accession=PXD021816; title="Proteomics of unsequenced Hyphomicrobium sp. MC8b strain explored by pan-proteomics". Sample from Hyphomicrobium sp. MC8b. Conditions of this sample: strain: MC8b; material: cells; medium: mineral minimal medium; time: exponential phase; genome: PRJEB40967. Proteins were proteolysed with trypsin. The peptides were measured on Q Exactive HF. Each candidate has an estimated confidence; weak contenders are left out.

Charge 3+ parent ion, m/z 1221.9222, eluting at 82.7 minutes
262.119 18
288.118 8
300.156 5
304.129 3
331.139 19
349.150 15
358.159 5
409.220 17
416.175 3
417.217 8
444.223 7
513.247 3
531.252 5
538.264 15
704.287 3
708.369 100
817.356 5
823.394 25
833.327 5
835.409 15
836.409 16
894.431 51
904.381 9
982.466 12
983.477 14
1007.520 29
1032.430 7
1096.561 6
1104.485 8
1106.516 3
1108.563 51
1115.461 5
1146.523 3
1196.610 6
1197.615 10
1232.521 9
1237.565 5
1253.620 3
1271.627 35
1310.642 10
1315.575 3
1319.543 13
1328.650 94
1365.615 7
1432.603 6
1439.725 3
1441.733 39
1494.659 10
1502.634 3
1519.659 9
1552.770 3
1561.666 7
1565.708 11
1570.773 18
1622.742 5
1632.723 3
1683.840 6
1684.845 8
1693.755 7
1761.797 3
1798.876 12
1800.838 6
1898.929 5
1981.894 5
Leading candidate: FNSISISGYHMQEAGATADLELGYTIADGIEYAR
Chance of being right: 0.45
Could also be: FNSISISGYHMQEAGATADIELGYTIADGIEYAR - 0.45
I/L variants: identical fragment masses.
Measured neutral mass: 3662.745 Da
Peaks accounted for for the leading candidate: y6+ at 708.37, y12+ at 1328.65, y8+ at 894.43, y10+ at 1108.56, y13+ at 1441.73, y11+ at 1271.63, y9+ at 1007.52, y7+ at 823.39, b3-H2O+ at 331.14, b2+ at 262.12, y14+ at 1570.77, y3+ at 409.22, b3+ at 349.15, y4+ at 538.26, y16+ at 1798.88, b14+ at 1565.71, b13+ at 1494.66, y12-H2O+ at 1310.64, int. TAD at 288.12, y15+ isotope at 1684.85, b16+ at 1693.76, b4-H2O+ at 444.22, b12+ at 1365.62, y15+ at 1683.84, int. DLE at 358.16, b15+ at 1622.74, int. ADL at 300.16, b5-H2O+ at 531.25, b11+ at 1237.57, y14-H2O+ at 1552.77, y11-H2O+ at 1253.62, b10+ at 1106.52